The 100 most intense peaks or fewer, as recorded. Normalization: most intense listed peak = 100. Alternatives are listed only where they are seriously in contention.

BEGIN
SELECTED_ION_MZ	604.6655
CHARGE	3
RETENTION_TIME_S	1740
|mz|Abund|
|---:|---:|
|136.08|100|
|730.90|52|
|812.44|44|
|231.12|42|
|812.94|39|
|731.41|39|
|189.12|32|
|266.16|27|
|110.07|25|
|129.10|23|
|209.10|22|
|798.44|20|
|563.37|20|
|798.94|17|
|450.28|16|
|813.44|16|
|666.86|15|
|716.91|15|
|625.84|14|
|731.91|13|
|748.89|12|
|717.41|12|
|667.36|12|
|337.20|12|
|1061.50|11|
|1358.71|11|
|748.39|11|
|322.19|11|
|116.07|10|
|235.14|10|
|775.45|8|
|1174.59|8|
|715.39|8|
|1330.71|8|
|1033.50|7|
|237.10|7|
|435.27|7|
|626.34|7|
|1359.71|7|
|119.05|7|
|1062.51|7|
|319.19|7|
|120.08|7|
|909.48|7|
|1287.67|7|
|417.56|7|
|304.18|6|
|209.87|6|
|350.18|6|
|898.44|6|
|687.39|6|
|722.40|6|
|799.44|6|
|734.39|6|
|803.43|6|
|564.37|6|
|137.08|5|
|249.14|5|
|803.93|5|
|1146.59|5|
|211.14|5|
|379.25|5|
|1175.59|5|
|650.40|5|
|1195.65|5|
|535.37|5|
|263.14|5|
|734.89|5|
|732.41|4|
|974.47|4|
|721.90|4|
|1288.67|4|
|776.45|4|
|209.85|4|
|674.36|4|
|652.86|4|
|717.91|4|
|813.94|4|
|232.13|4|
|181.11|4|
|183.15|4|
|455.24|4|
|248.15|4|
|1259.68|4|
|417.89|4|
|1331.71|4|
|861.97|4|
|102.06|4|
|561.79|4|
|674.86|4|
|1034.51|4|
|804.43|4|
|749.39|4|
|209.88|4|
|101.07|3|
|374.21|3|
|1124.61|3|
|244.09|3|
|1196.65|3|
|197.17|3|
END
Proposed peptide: KHALISGSDQGRPLYVA (high)
Modified residues: none
Calculated mass: 1810.9690 Da
Matched intensity: 60%
Neutral mass: 1810.975 Da
Assigned peaks:
immonium Q	101.07
immonium H	110.07
immonium Y	136.08
immonium Y M+1	137.08
internal HA-CO	181.11
internal PL-CO	183.15
y2	189.12
internal HA	209.10
internal PL	211.14
internal YV-CO	235.14
internal DQ	244.09
b2-H2O	248.15
b2-NH3	249.14
internal YV	263.14
b2	266.16
b3-H2O	319.19
internal HAL	322.19
b3	337.20
internal PLY	374.21
internal HALI	435.27
b4	450.28
b9^2	455.24
a5	535.37
b5	563.37
b5 M+1	564.37
b12^2	625.84
b12^2 M+1	626.34
b6	650.40
b13^2	674.36
b13^2 M+1	674.86
b14-H2O^2	721.90
b14-NH3^2	722.40
b14^2	730.90
b14^2 M+1	731.41
b14^2 M+2	731.91
b14^2 M+3	732.41
y7	775.45
y7 M+1	776.45
b15-H2O^2	803.43
b15-H2O^2 M+1	803.93
b15-H2O^2 M+2	804.43
b15^2	812.44
b15^2 M+1	812.94
b15^2 M+2	813.44
b15^2 M+3	813.94
b16^2	861.97
b9	909.48

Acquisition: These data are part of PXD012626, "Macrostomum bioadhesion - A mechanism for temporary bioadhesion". The origin of the sample is Macrostomum lignano. Peptides were generated by digestion with Lys-N. The instrument was Q Exactive, and the fragmentation method was HCD.